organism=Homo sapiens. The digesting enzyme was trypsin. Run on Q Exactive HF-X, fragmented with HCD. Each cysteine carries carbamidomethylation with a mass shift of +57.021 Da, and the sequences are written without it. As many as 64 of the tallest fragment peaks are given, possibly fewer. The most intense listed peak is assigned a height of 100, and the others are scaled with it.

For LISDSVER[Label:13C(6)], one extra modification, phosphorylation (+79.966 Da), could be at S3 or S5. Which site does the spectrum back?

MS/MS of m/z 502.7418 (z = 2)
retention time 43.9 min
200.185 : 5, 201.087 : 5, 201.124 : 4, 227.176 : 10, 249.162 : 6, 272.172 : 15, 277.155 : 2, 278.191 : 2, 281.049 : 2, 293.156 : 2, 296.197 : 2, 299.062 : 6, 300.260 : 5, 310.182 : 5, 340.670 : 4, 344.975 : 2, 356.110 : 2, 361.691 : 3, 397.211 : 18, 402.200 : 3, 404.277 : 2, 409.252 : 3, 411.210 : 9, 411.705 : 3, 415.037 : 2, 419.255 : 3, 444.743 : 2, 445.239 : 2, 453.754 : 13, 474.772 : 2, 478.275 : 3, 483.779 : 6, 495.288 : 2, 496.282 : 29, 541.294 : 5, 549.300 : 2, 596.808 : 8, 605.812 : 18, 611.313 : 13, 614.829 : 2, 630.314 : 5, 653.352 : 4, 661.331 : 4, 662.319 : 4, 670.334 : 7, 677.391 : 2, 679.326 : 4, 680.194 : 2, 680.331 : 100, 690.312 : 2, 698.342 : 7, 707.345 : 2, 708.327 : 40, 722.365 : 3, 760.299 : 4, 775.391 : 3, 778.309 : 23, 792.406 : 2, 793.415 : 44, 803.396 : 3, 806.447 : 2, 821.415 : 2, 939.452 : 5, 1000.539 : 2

The modification resides on S3; written in full, LIS[Phospho]DSVER[Label:13C(6)]. Evidence: y4 at 496.282 and y5 at 611.313. Fits S3. Does not fit S5.

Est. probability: 0.99
Ions assigned: b2 (227.176), y2-NH3 (293.156), b3-H3PO4 (296.197), y2 (310.182), y6-H3PO4++ (340.670), y7-H3PO4++ (397.211), y3 (409.252), p-H3PO4++ (453.754), y4-H2O (478.275), y4 (496.282), y5 (611.313), y6-H3PO4 (680.331), y6-H2O (760.299), y6 (778.309), y7-H3PO4 (793.415)